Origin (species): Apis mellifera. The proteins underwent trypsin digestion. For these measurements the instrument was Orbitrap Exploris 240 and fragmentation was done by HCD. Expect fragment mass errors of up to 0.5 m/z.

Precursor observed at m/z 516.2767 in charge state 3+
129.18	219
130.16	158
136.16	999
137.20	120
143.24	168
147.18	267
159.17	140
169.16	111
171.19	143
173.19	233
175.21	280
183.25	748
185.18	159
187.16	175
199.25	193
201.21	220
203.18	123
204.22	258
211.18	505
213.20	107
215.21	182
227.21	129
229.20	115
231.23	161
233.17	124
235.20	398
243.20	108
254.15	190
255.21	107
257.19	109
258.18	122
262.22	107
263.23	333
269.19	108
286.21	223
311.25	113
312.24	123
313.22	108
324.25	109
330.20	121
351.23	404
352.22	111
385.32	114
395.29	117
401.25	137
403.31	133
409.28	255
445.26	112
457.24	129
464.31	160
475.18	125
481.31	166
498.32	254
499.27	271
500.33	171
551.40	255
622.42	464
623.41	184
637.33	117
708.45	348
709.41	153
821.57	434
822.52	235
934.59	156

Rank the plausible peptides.
YVVTEYGIASLFGK
Assignment confidence: very strong, 99%

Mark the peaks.
147.18 is y1, 204.22 is y2, 351.23 is y3, 464.31 is y4, 551.40 is y5, 622.42 is y6, 263.23 is b2, 129.18 is y1-H2O, 187.16 is y2-NH3, 445.26 is b4-H2O, 235.20 is a2, 136.16 is imm(Y), 352.22 is y3 M+1, 623.41 is y6 M+1

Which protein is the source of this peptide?
Uncharacterized protein LOC409180 isoform X1 (LOC409180, A0A7M7IMH5), residues 433 to 446.